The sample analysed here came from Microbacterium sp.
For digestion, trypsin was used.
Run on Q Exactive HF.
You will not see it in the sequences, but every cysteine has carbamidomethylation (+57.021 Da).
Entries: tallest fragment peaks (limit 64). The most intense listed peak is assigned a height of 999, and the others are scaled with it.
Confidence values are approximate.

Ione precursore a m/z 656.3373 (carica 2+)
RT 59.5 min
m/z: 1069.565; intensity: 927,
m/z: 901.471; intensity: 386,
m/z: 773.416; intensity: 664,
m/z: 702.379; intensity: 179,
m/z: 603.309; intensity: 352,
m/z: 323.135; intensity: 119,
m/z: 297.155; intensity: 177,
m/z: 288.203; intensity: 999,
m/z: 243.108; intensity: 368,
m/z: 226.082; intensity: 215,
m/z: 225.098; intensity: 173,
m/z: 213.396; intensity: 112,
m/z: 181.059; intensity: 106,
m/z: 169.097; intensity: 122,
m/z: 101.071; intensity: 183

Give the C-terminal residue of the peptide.
Arginine [R].

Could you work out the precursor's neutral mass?
Subtract 1.00728 from the m/z and multiply the result by 2: 1310.660 Da.

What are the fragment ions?
y2 +IR = 288.203, y5 +AED = 603.309, y6 +V = 702.379, y7 +A = 773.416, y8 +Q = 901.471, y10 +PA = 1069.565, b2 +QN = 243.108, b2-H2O = 225.098, b2-NH3 = 226.082, b3-NH3 = 323.135, a1 = 101.071, int PA = 169.097, int PAQ = 297.155

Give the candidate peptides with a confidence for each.
* QNPAQAVAEDIR - confident